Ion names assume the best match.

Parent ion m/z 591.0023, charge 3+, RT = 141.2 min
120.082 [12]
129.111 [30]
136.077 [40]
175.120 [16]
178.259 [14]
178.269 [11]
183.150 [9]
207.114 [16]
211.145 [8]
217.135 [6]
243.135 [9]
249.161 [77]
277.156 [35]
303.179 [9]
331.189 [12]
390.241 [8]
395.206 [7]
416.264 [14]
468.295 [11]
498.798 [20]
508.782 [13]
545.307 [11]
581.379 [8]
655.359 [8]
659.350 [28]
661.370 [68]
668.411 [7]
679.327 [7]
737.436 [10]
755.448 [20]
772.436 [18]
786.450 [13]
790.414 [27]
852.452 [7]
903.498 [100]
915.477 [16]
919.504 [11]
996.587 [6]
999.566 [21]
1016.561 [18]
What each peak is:
  175.12 y1 +R
  303.18 y3 +AG
  416.26 y4 +I
  545.31 y5 +E
  659.35 y6 +N
  772.44 y7 +L
  919.50 y8 +F
  1016.56 y9 +P
  508.78 y9^2
  468.30 b4
  581.38 b5 +L
  668.41 b6 +S
  755.45 b7 +S
  999.57 b9 +PF
  737.44 b7-H2O
  120.08 F immonium
Call: RTPLLSSPFLNEIAGR
Match confidence: secure, 99%
Elemental formula: C79H131N23O23
Explained intensity: 29%
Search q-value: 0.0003
From protein: Probable threonine dehydratase protein (RHE_CH03537, Q2K4E3)
Protein's organism: Rhizobium etli
Precursor neutral mass: 1769.985 Da

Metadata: The sample analysed here came from Rhizobium etli CFN 42. Sample conditions: strain: CFN42; material: bacteroids from root nodules; setting: symbiosis with Phaseolus vulgaris; time: 18 days post-inoculation. The sample was digested using trypsin. MS2 spectra: HCD, acquired on LTQ.